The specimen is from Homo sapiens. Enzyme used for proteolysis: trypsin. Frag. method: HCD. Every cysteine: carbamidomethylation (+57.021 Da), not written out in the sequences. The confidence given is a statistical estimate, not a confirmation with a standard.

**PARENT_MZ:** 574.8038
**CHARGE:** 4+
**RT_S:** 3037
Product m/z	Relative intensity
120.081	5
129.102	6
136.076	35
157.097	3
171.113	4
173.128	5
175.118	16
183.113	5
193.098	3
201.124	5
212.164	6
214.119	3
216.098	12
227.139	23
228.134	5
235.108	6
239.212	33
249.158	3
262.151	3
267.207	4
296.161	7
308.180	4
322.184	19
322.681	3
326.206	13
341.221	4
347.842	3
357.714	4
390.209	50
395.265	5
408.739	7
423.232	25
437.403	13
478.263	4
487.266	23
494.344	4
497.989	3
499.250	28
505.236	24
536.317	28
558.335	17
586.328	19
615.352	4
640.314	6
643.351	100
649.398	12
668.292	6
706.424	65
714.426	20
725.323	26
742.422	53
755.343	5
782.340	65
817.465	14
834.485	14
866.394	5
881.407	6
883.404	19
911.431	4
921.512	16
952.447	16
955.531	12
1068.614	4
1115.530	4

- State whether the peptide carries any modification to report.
  No modifications to list.

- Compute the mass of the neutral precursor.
  2295.186 Da, the result of (m/z minus 1.00728) times 4.

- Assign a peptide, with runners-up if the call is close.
  1. RSSVGVGVVGGLLYAVGGYDGASR (confidence 99%)

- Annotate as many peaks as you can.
  175.12 y1; 262.15 y2; 390.21 y4; 505.24 y5; 668.29 y6; 725.32 y7; 782.34 y8; 881.41 y9; 952.45 y10; 487.27 b5; 586.33 b6; 643.35 b7; 322.18 b7^2+; 742.42 b8; 955.53 b11; 478.26 b11^2+; 1068.61 b12; 558.34 a6; 615.35 a7; 714.43 a8; 129.10 int VG-CO; 157.10 int VG; 171.11 int GL; 214.12 int GVG; 216.10 int GAS; 228.13 int GGL; 235.11 int YA; 136.08 Y immonium